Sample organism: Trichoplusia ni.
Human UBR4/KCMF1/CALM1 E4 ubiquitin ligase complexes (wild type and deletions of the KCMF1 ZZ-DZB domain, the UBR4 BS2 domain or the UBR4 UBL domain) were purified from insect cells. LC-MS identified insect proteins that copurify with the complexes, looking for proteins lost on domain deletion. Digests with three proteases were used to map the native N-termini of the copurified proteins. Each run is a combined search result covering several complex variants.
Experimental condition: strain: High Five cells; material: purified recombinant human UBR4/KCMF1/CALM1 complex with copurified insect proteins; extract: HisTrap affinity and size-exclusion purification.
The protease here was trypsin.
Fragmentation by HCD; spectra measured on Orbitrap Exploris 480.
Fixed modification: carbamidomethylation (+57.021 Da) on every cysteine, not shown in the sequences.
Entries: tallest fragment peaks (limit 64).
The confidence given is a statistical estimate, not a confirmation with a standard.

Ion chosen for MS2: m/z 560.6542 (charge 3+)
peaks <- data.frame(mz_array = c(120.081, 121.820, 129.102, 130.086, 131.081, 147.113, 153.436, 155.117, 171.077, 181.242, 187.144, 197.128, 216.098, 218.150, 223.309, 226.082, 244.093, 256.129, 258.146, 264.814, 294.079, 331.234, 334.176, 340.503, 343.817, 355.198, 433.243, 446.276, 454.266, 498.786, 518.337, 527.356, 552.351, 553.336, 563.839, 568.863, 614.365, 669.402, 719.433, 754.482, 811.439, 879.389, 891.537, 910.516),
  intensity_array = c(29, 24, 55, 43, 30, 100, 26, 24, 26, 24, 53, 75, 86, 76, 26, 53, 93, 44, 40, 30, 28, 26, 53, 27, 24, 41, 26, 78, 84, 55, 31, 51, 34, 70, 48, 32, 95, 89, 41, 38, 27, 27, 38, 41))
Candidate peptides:
* NEVSFVIHNLPVIAK, probability 50%
* NEVSFVIHNLPVLAK, probability 50%
These differ only by I and L, which have the same mass.
Identified fragments (first sequence):
120.081  imm. F
129.102  y1-H2O
130.086  y1-NH3
147.113  y1
197.128  internal-PV
216.098  a2
218.150  y2
226.082  b2-H2O
244.093  b2
331.234  y3
334.176  internal-VSF
433.243  internal-VSFV
446.276  y8++
527.356  y5
552.351  y10++
669.402  y12++
754.482  y7
891.537  y8